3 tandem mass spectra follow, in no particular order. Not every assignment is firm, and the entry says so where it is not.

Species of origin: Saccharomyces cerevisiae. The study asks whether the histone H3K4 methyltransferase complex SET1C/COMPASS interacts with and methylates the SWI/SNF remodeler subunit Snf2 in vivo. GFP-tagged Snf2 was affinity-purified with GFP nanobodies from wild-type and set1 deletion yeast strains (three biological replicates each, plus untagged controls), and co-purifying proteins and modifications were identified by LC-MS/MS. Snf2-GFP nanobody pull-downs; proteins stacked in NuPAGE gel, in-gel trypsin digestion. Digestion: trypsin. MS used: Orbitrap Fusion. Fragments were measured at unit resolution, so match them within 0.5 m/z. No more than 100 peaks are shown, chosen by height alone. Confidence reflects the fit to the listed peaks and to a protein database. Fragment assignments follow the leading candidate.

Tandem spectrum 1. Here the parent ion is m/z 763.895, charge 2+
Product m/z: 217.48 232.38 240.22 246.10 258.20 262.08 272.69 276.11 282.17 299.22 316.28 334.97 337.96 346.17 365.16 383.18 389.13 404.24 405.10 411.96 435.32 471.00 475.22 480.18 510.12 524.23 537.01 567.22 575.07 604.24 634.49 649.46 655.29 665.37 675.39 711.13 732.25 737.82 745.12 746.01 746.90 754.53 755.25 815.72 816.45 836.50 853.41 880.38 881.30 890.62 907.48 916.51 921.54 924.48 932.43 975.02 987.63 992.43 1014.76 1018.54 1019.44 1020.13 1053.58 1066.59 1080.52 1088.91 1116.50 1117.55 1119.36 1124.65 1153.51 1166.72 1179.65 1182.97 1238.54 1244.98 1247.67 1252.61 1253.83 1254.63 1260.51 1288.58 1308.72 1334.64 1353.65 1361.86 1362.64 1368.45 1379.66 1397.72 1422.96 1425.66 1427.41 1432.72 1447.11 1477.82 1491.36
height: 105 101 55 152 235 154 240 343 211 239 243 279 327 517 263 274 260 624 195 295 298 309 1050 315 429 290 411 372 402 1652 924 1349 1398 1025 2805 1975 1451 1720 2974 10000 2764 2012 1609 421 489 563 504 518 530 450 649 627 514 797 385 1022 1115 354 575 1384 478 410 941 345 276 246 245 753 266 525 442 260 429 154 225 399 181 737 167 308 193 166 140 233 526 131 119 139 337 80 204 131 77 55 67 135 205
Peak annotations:
711.13: y6
1053.58: y10
1124.65: y11
575.07: b5
745.12: b7
816.45: b8
1252.61: b12
754.53: parent-H2O++
Leading candidate: (+57.02)-EESATLGAEVAHKK 0.20 / EE(+57.02)SATLGAEVAHKK 0.15 / E(+57.02)ESATLGAEVAHKK 0.10

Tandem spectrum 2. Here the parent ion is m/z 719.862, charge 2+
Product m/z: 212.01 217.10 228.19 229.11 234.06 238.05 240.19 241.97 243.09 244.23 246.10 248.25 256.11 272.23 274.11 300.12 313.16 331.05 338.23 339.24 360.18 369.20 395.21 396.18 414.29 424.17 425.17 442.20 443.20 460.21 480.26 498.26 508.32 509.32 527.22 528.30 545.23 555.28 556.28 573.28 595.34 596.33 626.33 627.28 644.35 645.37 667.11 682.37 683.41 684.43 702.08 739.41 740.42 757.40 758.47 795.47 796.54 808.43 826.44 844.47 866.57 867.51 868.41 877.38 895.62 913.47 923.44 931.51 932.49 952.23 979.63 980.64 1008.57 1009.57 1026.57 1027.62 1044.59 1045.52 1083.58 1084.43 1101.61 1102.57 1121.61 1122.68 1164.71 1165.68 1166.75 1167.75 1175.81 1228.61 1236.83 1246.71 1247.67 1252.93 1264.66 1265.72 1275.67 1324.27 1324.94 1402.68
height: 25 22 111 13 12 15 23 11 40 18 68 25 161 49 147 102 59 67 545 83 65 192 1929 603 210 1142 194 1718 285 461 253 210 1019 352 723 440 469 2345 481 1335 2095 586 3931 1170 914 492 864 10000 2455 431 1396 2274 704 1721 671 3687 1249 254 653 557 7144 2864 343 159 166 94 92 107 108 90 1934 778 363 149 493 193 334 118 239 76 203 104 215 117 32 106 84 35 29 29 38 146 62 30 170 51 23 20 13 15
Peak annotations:
338.23: y2
395.21: y3
508.32: y4
595.34: y5
682.37: y6
795.47: y7
866.57: y8
979.63: y9
460.21: b4
573.28: b5
644.35: b6
757.40: b7
844.47: b8
1044.59: b10
1101.61: b11
442.20: b4-H2O
555.28: b5-H2O
626.33: b6-H2O
739.41: b7-H2O
826.44: b8-H2O
1026.57: b10-H2O
1083.58: b11-H2O
545.23: a5
396.18: y3 13C
509.32: y4 13C
596.33: y5 13C
627.28: b6-H2O 13C
645.37: b6 13C
683.41: y6 13C
758.47: b7 13C
796.54: y7 13C
867.51: y8 13C
980.64: y9 13C
1027.62: b10-H2O 13C
1045.52: b10 13C
1084.43: b11-H2O 13C
1102.57: b11 13C
Leading candidate: EGSE(+57.02)IAISSLGYR 0.75

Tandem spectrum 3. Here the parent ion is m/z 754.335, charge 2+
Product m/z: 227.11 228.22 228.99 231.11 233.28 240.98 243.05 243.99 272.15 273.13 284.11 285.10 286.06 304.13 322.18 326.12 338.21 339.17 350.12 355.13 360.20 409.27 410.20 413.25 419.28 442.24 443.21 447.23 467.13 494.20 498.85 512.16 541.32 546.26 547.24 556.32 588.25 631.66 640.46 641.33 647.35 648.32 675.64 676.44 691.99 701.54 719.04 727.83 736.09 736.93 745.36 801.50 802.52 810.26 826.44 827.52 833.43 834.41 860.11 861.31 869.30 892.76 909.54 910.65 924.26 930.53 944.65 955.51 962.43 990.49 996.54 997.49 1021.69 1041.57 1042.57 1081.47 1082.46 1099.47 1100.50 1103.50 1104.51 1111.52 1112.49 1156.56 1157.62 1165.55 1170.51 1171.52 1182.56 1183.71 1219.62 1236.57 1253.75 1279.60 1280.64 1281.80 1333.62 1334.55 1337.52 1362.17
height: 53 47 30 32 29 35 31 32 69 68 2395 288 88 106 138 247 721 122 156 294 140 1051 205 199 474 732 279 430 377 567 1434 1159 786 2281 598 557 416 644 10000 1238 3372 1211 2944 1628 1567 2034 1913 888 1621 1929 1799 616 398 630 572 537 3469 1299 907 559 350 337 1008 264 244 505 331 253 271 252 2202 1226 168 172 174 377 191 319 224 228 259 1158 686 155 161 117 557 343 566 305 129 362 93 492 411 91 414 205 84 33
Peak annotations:
338.21: y2
409.27: y3
546.26: y4
647.35: y5
833.43: y6
996.54: y7
498.85: y7++
1111.52: y8
556.32: y8++
1182.56: y9
1279.60: y10
640.46: y10++
326.12: b3
512.16: b5
962.43: b8
1099.47: b9
1170.51: b10
494.20: b5-H2O
1081.47: b9-H2O
745.36: parent-H2O++
410.20: y3 13C
547.24: y4 13C
648.32: y5 13C
834.41: y6 13C
997.49: y7 13C
1082.46: b9-H2O 13C
1100.50: b9 13C
1112.49: y8 13C
1171.52: b10 13C
1183.71: y9 13C
1280.64: y10 13C
Leading candidate: (+27.99)-EAPADYWTHAYR 0.85